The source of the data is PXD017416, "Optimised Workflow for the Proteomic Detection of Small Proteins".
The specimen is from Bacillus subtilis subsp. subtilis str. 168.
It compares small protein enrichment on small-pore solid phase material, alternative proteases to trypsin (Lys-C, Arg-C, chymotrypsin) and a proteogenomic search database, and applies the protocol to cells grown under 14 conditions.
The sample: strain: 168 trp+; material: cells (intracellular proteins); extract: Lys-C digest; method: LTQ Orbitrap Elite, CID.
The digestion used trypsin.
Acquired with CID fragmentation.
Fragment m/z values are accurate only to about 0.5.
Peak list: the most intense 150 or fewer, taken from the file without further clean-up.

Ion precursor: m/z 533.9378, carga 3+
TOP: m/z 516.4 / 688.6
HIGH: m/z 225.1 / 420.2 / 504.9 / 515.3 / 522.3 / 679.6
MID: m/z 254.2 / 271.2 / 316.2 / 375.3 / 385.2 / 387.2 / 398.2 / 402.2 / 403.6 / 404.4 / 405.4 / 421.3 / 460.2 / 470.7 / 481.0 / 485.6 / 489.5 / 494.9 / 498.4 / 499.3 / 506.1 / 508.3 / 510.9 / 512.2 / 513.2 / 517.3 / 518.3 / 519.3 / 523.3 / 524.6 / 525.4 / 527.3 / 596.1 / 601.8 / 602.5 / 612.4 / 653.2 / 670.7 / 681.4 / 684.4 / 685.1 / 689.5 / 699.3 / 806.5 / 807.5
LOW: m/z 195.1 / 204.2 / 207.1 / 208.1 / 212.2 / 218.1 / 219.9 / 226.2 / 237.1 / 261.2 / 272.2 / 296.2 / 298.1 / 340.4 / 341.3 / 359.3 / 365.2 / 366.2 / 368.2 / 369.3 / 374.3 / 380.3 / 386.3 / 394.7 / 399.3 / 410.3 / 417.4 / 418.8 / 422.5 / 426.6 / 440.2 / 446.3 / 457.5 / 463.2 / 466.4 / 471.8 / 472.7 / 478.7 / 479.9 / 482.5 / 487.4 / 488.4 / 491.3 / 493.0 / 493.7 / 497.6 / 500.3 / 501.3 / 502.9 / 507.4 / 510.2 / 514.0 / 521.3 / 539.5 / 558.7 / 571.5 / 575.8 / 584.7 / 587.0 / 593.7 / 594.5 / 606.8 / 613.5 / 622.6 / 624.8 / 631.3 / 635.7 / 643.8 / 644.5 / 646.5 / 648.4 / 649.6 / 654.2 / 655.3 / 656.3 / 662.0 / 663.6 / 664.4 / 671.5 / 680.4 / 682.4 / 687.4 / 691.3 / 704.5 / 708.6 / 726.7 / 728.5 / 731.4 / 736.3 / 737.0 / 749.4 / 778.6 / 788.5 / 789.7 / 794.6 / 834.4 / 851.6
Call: SHANIGTIGHVDH[+57.0215]GK
P(correct): 65%
Could also be: SHANIGTIGHVDHGK[+57.0215] [5%]
The doubt is over which residue is modified.
Neutral mass: 1598.792 Da
Peak annotations for the first candidate: 204.2 y2, 225.1 b2, 296.2 b3, 398.2 y3, 399.3 y3 13C, 403.6 y7^2, 410.3 b4, 494.9 b10^2, 504.9 y14^3, 510.9 y9^2, 513.2 y4, 514.0 y4 13C, 601.8 b12^2, 612.4 y5, 613.5 y5 13C, 653.2 y12^2, 681.4 b7, 682.4 b7 13C, 688.6 y13^2, 749.4 y6